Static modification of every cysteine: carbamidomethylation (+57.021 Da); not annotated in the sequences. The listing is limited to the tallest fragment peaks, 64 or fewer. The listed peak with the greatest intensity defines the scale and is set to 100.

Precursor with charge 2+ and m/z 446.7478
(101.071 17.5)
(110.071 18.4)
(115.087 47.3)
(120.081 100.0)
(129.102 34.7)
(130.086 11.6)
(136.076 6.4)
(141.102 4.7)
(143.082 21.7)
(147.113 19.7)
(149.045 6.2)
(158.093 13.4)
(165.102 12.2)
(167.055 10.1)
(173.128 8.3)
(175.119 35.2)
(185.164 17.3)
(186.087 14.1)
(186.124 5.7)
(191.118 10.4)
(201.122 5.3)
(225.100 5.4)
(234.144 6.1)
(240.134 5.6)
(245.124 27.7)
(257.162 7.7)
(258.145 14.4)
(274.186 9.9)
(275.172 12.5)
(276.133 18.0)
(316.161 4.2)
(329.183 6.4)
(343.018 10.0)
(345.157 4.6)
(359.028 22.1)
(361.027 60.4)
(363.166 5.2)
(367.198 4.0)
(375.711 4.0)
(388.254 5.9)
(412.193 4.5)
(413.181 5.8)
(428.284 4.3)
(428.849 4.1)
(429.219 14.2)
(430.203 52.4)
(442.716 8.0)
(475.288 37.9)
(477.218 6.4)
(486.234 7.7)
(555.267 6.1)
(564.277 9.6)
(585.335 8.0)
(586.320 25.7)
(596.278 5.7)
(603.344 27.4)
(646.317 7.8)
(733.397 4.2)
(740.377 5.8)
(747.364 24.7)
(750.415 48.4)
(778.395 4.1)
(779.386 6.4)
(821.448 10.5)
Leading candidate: AAFQSLQK (99%)
Chemical formula: C40H65N11O12; Calculated monoisotopic mass: 891.4814 Da; Precursor error: -0.4 ppm; Share of listed intensity explained: 51%; Protein: ATP synthase subunit 5, mitochondrial (ATP5, P09457); Specificity: one end was not made by the enzyme; Stretches of unproven order: none
Peaks accounted for: 147.113: y1, 275.172: y2, 388.254: y3, 475.288: y4, 603.344: y5, 750.415: y6, 375.711: y6^2, 821.448: y7, 143.082: b2, 129.102: y1-18, 130.086: y1-17, 257.162: y2-18, 258.145: y2-17, 585.335: y5-18, 586.320: y5-17, 733.397: y6-17, 367.198: y6-17^2, 115.087: a2, 173.128: int(SL-28), 201.122: int(SL), 276.133: int(FQ), 329.183: int(QSL), 345.157: int(FQS-18), 363.166: int(FQS), 101.071: imm(Q), 120.081: imm(F)

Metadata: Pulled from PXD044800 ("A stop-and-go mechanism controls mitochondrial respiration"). Origin (species): Saccharomyces cerevisiae. Sample conditions: material: mitochondria. Proteolysis was carried out with trypsin. Instrument = Orbitrap Exploris 480.